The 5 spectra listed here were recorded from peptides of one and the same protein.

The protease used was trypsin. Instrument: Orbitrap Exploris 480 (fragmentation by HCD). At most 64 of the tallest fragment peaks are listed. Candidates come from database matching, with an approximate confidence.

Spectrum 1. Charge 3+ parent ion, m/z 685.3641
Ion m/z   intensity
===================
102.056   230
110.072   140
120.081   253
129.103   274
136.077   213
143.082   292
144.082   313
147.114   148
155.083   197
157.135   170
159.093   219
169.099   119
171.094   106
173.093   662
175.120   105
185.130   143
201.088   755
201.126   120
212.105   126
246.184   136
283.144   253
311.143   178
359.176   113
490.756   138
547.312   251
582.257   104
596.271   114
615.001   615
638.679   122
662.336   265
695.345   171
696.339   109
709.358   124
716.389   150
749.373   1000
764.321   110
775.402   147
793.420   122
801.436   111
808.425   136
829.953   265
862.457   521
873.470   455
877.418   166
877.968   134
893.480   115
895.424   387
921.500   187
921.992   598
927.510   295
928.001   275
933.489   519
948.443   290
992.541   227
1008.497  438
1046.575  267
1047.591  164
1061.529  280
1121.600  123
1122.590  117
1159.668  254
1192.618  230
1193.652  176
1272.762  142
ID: AEVDTEHLLLALSDSDVVK (0.99)
Annotated peaks: 749.373 [y7]; 201.088 [b2]; 173.093 [a2]; 862.457 [y8]; 933.489 [y9]; 1008.497 [b9]; 895.424 [b8]; 927.510 [y17 2+]; 129.103 [y1-H2O]; 1046.575 [y10]; 662.336 [y6]; 1159.668 [y11]; 547.312 [y5]; 1192.618 [b11]; 102.056 [imm. E]; 157.135 [int. LA-CO]; 877.418 [b8-H2O]; 147.114 [y1]; 185.130 [int. LA]; 1272.762 [y12]; 110.072 [imm. H]; 246.184 [y2]; 877.968 [y16 2+]; 1121.600 [b10]; 201.126 [int. LS]; 764.321 [b7-H2O]

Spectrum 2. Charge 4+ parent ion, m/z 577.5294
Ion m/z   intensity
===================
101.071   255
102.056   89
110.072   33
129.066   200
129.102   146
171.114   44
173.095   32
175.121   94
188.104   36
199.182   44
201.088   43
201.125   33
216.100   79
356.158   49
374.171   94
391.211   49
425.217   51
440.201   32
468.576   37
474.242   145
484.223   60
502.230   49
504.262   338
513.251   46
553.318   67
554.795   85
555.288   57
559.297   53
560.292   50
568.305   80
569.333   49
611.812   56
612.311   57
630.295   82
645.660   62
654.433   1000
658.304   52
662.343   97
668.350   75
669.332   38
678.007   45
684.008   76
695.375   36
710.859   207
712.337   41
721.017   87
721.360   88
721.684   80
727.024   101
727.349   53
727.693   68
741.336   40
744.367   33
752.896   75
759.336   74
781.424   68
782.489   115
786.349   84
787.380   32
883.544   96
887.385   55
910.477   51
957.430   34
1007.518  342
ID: GAEDGRAETPTNTPELDKYSR (0.99)
Annotated peaks: 1007.518 [y8]; 504.262 [y8 2+]; 101.071 [a2]; 710.859 [y12 2+]; 129.066 [b2]; 474.242 [y12 3+]; 727.024 [y19 3+]; 662.343 [y11 2+]; 175.121 [y1]; 102.056 [imm. E]; 554.795 [y9 2+]; 786.349 [b8]; 216.100 [int. TN]; 684.008 [y18 3+]; 668.350 [y5]; 781.424 [y6]; 553.318 [y4]; 645.660 [y17 3+]; 612.311 [y10 2+ isotope]; 611.812 [y10 2+]; 887.385 [b9]; 425.217 [y3]; 910.477 [y7]; 391.211 [y6 2+]; 513.251 [y18 4+]; 201.088 [int. AE]; 188.104 [int. TN-CO]
Probable co-eluting peptide: ASNTQPALVVR/2 at m/z 578.33, with 374.171 [b4]; 502.230 [b5]; 654.433 [y6]; 782.489 [y7]; 883.544 [y8]

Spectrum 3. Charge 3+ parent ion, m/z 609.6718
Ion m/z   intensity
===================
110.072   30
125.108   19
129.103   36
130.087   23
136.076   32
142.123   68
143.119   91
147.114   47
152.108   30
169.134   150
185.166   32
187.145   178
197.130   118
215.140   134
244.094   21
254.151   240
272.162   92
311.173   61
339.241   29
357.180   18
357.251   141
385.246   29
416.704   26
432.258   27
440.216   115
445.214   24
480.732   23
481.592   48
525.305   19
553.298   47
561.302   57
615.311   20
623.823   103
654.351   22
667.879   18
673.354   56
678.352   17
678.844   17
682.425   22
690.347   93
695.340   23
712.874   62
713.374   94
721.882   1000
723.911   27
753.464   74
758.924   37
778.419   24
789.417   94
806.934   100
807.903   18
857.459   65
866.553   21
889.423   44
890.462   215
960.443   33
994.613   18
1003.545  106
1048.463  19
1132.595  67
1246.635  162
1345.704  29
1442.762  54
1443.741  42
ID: LTGIPVNELTVEEREK (0.99)
Annotated peaks: 721.882 [y12 2+]; 254.151 [b3-H2O]; 890.462 [y7]; 187.145 [a2]; 1246.635 [y10]; 357.251 [a4]; 215.140 [b2]; 197.130 [b2-H2O]; 440.216 [int. PVNE]; 1003.545 [y8]; 623.823 [y10 2+]; 806.934 [y14 2+]; 713.374 [y12-NH3 2+]; 789.417 [y6]; 690.347 [y5]; 272.162 [b3]; 1132.595 [y9]; 857.459 [y15 2+]; 712.874 [y12-H2O 2+]; 311.173 [int. PVN]; 561.302 [y4]; 673.354 [y11 2+]; 1442.762 [y12]; 553.298 [int. PVNEL]; 147.114 [y1]; 129.103 [y1-H2O]; 385.246 [b4]; 1345.704 [y11]; 432.258 [y3]; 778.419 [y13 2+]; 130.087 [y1-NH3]; 654.351 [int. PVNELT]; 244.094 [int. NE]; 615.311 [y10-NH3 2+]; 357.180 [int. NEL]

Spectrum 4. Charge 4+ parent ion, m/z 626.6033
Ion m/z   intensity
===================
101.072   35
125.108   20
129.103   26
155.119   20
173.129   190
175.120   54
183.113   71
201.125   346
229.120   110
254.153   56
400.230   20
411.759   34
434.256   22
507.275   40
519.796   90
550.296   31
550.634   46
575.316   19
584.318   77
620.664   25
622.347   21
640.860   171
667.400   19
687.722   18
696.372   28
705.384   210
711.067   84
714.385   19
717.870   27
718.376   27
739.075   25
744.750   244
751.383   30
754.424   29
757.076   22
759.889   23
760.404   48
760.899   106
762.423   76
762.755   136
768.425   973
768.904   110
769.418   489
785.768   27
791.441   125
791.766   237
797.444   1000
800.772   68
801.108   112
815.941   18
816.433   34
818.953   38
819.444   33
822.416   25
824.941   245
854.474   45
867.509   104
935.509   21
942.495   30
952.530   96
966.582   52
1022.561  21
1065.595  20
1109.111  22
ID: LSATARPVAVQELESELHQLRR (0.99)
Annotated peaks: 797.444 [y21 3+]; 768.425 [y20 3+]; 769.418 [y12 2+]; 201.125 [b2]; 744.750 [y19 3+]; 705.384 [y11 2+]; 173.129 [a2]; 640.860 [y10 2+]; 760.899 [y12-NH3 2+]; 867.509 [b9]; 952.530 [y16 2+]; 519.796 [y8 2+]; 711.067 [y18 3+]; 584.318 [y9 2+]; 183.113 [b2-H2O]; 254.153 [b3-H2O]; 175.120 [y1]; 966.582 [b10]; 760.404 [y12-H2O 2+]; 854.474 [y14 2+]; 818.953 [y13 2+]; 101.072 [imm. Q]; 411.759 [y6 2+]; 696.372 [y11-H2O 2+]; 434.256 [b9 2+]; 622.347 [precursor-NH3 4+]; 400.230 [int. ATAR]; 575.316 [y9-H2O 2+]
Probable co-eluting peptide: DLLTDRVELAEDRFGK/3 at m/z 626.33, with 229.120 [b2]; 714.385 [b6]; 751.383 [y6]; 822.416 [y7]; 942.495 [b8]

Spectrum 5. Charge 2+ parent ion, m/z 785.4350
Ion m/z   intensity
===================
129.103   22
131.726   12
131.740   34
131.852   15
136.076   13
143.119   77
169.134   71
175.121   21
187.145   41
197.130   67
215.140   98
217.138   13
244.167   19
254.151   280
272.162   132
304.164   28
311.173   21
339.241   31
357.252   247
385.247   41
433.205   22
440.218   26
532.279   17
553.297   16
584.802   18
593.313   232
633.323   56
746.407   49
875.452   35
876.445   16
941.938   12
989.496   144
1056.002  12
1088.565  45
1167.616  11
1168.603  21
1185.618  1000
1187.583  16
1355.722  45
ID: LTGIPVNELTVEER (0.99)
Annotated peaks: 1185.618 [y10]; 254.151 [b3-H2O]; 357.252 [a4]; 593.313 [y10 2+]; 989.496 [y8]; 272.162 [b3]; 215.140 [b2]; 197.130 [b2-H2O]; 633.323 [y5]; 746.407 [y6]; 1088.565 [y9]; 1355.722 [y12]; 187.145 [a2]; 385.247 [b4]; 875.452 [y7]; 304.164 [y2]; 440.218 [int. PVNE]; 433.205 [y3]; 311.173 [int. PVN]; 175.121 [y1]; 244.167 [a3]; 584.802 [y10-NH3 2+]; 532.279 [y4]; 553.297 [int. PVNEL]; 1167.616 [y10-H2O]

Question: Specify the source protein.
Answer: Clp protease ClpC (C3Y92_06035, A0A4P6HI48, Solidesulfovibrio carbinolicus).

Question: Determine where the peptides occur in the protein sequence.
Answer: AEVDTEHLLLALSDSDVVK (133-151), GAEDGRAETPTNTPELDKYSR (250-270), LSATARPVAVQELESELHQLRR (509-530), LTGIPVNELTVEER (588-601), LTGIPVNELTVEEREK (588-603).

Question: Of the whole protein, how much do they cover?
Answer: Residues covered: 78; residues in the protein: 949; coverage: 8%.